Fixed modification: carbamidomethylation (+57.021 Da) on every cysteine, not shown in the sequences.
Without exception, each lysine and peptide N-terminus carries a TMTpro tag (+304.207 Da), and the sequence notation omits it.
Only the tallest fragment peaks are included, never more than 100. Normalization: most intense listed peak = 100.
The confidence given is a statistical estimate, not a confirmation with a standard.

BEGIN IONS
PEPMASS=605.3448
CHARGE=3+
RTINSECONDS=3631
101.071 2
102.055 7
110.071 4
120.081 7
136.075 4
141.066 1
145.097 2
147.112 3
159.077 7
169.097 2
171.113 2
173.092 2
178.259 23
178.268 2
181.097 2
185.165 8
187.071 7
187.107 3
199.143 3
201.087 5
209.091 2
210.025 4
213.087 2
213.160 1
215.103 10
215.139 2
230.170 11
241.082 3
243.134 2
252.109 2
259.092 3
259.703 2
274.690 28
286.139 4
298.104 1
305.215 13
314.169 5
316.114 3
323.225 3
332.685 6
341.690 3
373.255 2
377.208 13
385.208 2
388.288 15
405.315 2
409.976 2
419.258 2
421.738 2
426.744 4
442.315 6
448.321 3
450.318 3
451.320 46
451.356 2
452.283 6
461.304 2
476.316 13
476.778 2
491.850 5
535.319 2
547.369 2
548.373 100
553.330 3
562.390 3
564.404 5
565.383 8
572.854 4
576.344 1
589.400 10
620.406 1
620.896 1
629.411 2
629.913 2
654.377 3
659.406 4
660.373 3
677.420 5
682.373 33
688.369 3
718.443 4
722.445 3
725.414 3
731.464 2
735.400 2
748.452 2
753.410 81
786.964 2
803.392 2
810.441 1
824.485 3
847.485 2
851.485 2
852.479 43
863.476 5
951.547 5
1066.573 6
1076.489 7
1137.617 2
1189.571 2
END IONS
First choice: FTEAVVDAEPK
Reliability: 99%
Modifications: only the fixed ones | Elemental formula: C70[13C]14H134N14[15N]4O25 | Calculated monoisotopic mass: 1813.0119 Da | Mass error: +0.4 ppm | Intensity explained: 65% | Protein's organism: Mus musculus
Ions assigned: 451.320 [y1] | 548.373 [y2] | 274.690 [y2++] | 677.420 [y3] | 748.452 [y4] | 863.476 [y5] | 452.283 [b1] | 553.330 [b2] | 682.373 [b3] | 753.410 [b4] | 852.479 [b5] | 951.547 [b6] | 1066.573 [b7] | 1137.617 [b8] | 659.406 [y3-H2O] | 535.319 [b2-H2O] | 735.400 [b4-H2O] | 654.377 [a3] | 725.414 [a4] | 824.485 [a5] | 159.077 [int. DA-CO] | 171.113 [int. AV] | 173.092 [int. EA-CO] | 187.071 [int. DA] | 187.107 [int. VD-CO] | 199.143 [int. VV] | 201.087 [int. EA] | 215.103 [int. VD] | 286.139 [int. VDA] | 298.104 [int. DAE-H2O] | 314.169 [int. VVD] | 316.114 [int. DAE] | 385.208 [int. AVVD] | 102.055 [Imm-E] | 120.081 [Imm-F] | 305.215 [intact tag]

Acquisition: Species: Mus musculus. Experimental condition: material: heart. For digestion, trypsin was used. Acquisition: HCD on Orbitrap Fusion Lumos.